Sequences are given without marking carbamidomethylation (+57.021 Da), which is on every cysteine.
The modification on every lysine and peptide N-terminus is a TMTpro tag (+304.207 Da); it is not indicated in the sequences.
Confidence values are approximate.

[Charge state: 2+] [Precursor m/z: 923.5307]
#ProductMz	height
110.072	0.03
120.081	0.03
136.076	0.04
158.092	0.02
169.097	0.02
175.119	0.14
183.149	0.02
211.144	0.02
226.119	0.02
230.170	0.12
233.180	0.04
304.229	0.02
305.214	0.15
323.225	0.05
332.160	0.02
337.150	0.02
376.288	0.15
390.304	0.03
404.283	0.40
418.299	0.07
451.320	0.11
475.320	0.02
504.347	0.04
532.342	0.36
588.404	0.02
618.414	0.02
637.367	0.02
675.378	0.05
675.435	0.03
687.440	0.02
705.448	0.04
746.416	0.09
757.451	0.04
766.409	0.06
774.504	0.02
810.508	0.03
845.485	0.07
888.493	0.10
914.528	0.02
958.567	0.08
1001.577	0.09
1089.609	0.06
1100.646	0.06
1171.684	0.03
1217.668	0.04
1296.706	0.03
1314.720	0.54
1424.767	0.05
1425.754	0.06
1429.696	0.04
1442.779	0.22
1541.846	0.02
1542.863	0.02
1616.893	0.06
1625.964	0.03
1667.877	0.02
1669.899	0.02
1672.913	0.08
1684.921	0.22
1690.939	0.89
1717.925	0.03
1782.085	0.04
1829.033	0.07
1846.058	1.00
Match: VQPQMLVAGATSIAR [near certain, 99%]
Theoretical neutral mass: 1845.0467 Da
Precursor mass error: +0.1 ppm
Explained intensity: 61%
Source protein: Vinculin (VCL, A0A9F2N7E9)
Species: Python bivittatus
Measured neutral mass: 1845.047 Da
Termini: one end was not made by the enzyme
Order taken from the database: G9-A14
Peak annotations: 175.119: y1 | 675.378: y7 | 746.416: y8 | 845.485: y9 | 958.567: y10 | 1089.609: y11 | 1217.668: y12 | 1314.720: y13 | 1442.779: y14 | 404.283: b1 | 532.342: b2 | 757.451: b4 | 888.493: b5 | 1001.577: b6 | 1100.646: b7 | 1171.684: b8 | 158.092: y1-NH3 | 1296.706: y13-H2O | 1424.767: y14-H2O | 1425.754: y14-NH3 | 376.288: a1 | 504.347: a2 | 914.528: parent-H2O²⁺ | 1846.058: parent | 226.119: QP internal | 305.214: intact tag

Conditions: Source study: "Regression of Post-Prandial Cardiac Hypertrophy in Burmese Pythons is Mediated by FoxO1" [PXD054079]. Source organism: Python bivittatus. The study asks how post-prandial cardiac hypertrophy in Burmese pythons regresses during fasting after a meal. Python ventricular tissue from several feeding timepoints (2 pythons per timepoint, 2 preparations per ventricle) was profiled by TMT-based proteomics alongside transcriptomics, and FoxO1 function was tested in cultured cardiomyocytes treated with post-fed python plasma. Conditions of this sample: material: heart ventricle tissue; mixed: pooled feeding timepoints (TMT multiplex). Proteins were cut into peptides with trypsin. The mass spectrometer used for acquisition was Q Exactive HF-X. Where isotope peaks gave a fragment's charge, it was converted to its singly charged m/z.